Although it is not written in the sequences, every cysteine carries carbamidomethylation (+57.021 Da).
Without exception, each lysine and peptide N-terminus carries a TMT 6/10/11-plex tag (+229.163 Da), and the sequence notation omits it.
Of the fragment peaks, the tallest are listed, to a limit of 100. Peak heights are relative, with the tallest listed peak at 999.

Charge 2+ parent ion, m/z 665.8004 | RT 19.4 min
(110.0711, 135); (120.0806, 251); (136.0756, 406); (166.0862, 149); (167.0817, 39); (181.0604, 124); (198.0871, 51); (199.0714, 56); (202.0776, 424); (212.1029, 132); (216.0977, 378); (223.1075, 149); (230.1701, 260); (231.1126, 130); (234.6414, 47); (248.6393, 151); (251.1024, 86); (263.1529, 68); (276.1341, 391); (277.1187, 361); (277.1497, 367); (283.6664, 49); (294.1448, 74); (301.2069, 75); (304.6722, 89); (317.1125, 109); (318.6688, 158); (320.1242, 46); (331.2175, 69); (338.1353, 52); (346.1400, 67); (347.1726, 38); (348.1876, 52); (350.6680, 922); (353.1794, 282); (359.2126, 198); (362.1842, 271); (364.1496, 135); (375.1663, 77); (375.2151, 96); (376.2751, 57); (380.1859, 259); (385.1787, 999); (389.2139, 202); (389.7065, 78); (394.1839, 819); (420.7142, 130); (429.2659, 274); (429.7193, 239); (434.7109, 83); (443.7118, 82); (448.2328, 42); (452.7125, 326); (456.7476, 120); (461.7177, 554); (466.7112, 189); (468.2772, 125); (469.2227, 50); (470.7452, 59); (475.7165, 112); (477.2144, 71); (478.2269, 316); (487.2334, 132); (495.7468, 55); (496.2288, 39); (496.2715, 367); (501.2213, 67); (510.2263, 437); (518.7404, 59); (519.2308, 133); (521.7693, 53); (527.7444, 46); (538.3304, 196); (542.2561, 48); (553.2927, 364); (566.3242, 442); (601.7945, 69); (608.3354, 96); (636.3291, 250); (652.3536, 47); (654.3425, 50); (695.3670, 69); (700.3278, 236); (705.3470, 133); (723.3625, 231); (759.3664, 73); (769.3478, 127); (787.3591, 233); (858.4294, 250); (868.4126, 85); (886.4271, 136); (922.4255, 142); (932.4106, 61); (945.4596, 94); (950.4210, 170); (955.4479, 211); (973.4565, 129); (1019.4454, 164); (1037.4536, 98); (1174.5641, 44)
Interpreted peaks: {"166.0862": "y1", "294.1448": "y2", "359.2126": "b1", "496.2715": "b2", "553.2927": "b3", "700.3278": "b4", "350.6680": "b4(2+)", "787.3591": "b5", "394.1839": "b5(2+)", "950.4210": "b6", "475.7165": "b6(2+)", "1037.4536": "b7", "519.2308": "b7(2+)", "276.1341": "y2-18", "277.1187": "y2-17", "364.1496": "y3-17", "636.3291": "b4-64", "723.3625": "b5-64", "769.3478": "b5-18", "385.1787": "b5-18(2+)", "886.4271": "b6-64", "932.4106": "b6-18", "466.7112": "b6-18(2+)", "973.4565": "b7-64", "1019.4454": "b7-18", "510.2263": "b7-18(2+)", "331.2175": "a1", "468.2772": "a2", "759.3664": "a5", "922.4255": "a6", "198.0871": "internal SQ-18", "216.0977": "internal SQ", "223.1075": "internal SY-28", "251.1024": "internal SY", "320.1242": "internal SYS-18", "338.1353": "internal SYS", "110.0711": "H immonium", "120.0806": "F immonium", "136.0756": "Y immonium", "230.1701": "cleaved tag"}
Proposed peptides:
#1 EHGM[+15.9949]SYSQF	confident
Calculated mass: 1329.5862 Da
Mass error: +0.0 ppm
Matched intensity: 54%
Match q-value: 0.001
Termini: one end was not made by the enzyme

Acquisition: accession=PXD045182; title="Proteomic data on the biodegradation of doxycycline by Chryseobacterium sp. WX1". The sample material stems from Chryseobacterium sp. P567. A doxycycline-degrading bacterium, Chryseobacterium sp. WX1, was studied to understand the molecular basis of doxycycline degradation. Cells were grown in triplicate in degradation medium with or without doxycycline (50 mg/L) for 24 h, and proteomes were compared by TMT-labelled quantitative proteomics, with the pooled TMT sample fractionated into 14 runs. Recorded for this sample: strain: WX1; material: cells; time: 24 h; medium: doxycycline degradation medium. Proteins were digested with trypsin. MS instrument: Orbitrap Exploris 480 | fragmentation: HCD.